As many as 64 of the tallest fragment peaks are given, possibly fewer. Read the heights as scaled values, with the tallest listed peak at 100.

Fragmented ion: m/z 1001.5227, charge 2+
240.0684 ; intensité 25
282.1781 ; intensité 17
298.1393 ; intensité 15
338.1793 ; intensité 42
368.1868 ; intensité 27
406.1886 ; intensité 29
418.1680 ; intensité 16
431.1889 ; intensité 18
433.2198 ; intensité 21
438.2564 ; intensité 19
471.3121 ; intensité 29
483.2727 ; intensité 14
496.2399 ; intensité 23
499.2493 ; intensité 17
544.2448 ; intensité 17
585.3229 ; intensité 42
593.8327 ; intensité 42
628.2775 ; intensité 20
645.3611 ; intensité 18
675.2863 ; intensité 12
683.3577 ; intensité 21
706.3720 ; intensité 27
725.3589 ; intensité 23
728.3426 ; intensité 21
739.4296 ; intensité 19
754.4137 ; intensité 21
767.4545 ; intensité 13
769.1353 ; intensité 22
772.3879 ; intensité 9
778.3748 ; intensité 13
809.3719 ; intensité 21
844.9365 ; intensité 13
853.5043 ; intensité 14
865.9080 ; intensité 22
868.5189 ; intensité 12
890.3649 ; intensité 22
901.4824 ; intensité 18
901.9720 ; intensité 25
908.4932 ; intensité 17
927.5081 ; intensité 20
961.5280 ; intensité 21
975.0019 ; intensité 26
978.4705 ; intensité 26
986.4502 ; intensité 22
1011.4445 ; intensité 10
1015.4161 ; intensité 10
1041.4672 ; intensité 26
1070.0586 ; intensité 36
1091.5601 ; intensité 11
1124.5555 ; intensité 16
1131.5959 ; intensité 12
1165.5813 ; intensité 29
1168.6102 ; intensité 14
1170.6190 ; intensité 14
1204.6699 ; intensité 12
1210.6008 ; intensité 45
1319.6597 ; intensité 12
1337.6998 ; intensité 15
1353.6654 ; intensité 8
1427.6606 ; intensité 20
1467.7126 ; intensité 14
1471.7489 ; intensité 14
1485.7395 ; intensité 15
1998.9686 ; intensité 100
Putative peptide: SLHVFVLGEWQPLEYGK
Confidence in the match: 90%
Close rivals: -
Chemical formula: C96H140N22O25 | Monoisotopic mass: 2001.0360 Da | Cleavages seen: 7 of 16 | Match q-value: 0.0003 | Protein's organism: Mus musculus | Neutral mass: 2001.031 Da | Stretches of unproven order: S1-L2, V4-V6, L7-G8, E9-W10, P12-L13, E14-K17
Marked peaks:
240.0684 ; intensité 25 [unknown]
282.1781 ; intensité 17 [unknown]
298.1393 ; intensité 15 [unknown]
338.1793 ; intensité 42 [b3]
368.1868 ; intensité 27 [unknown]
406.1886 ; intensité 29 [unknown]
418.1680 ; intensité 16 [unknown]
431.1889 ; intensité 18 [unknown]
433.2198 ; intensité 21 [unknown]
438.2564 ; intensité 19 [unknown]
471.3121 ; intensité 29 [unknown]
483.2727 ; intensité 14 [unknown]
496.2399 ; intensité 23 [y4]
499.2493 ; intensité 17 [unknown]
544.2448 ; intensité 17 [unknown]
585.3229 ; intensité 42 [unknown]
593.8327 ; intensité 42 [unknown]
628.2775 ; intensité 20 [unknown]
645.3611 ; intensité 18 [unknown]
675.2863 ; intensité 12 [unknown]
683.3577 ; intensité 21 [unknown]
706.3720 ; intensité 27 [y6]
725.3589 ; intensité 23 [unknown]
728.3426 ; intensité 21 [unknown]
739.4296 ; intensité 19 [unknown]
754.4137 ; intensité 21 [unknown]
767.4545 ; intensité 13 [unknown]
769.1353 ; intensité 22 [unknown]
772.3879 ; intensité 9 [unknown]
778.3748 ; intensité 13 [unknown]
809.3719 ; intensité 21 [unknown]
844.9365 ; intensité 13 [unknown]
853.5043 ; intensité 14 [b8]
865.9080 ; intensité 22 [unknown]
868.5189 ; intensité 12 [unknown]
890.3649 ; intensité 22 [unknown]
901.4824 ; intensité 18 [y15^2]
901.9720 ; intensité 25 [unknown]
908.4932 ; intensité 17 [unknown]
927.5081 ; intensité 20 [unknown]
961.5280 ; intensité 21 [unknown]
975.0019 ; intensité 26 [unknown]
978.4705 ; intensité 26 [unknown]
986.4502 ; intensité 22 [unknown]
1011.4445 ; intensité 10 [unknown]
1015.4161 ; intensité 10 [unknown]
1041.4672 ; intensité 26 [unknown]
1070.0586 ; intensité 36 [unknown]
1091.5601 ; intensité 11 [unknown]
1124.5555 ; intensité 16 [unknown]
1131.5959 ; intensité 12 [unknown]
1165.5813 ; intensité 29 [unknown]
1168.6102 ; intensité 14 [b10]
1170.6190 ; intensité 14 [unknown]
1204.6699 ; intensité 12 [unknown]
1210.6008 ; intensité 45 [unknown]
1319.6597 ; intensité 12 [y11]
1337.6998 ; intensité 15 [unknown]
1353.6654 ; intensité 8 [unknown]
1427.6606 ; intensité 20 [unknown]
1467.7126 ; intensité 14 [unknown]
1471.7489 ; intensité 14 [unknown]
1485.7395 ; intensité 15 [unknown]
1998.9686 ; intensité 100 [unknown]

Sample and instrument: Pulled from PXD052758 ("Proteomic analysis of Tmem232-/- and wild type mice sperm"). The sample is from Mus musculus. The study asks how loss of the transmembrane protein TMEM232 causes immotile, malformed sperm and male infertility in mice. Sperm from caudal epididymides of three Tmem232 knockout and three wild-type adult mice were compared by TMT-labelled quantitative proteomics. Sample conditions: material: sperm from caudal epididymis; time: 8 weeks old; multiplexed genotypes: Tmem232 knockout and wild type. Digestion protease: trypsin. Run on timsTOF Pro. The software merged each recognised isotope cluster into one peak at charge 1.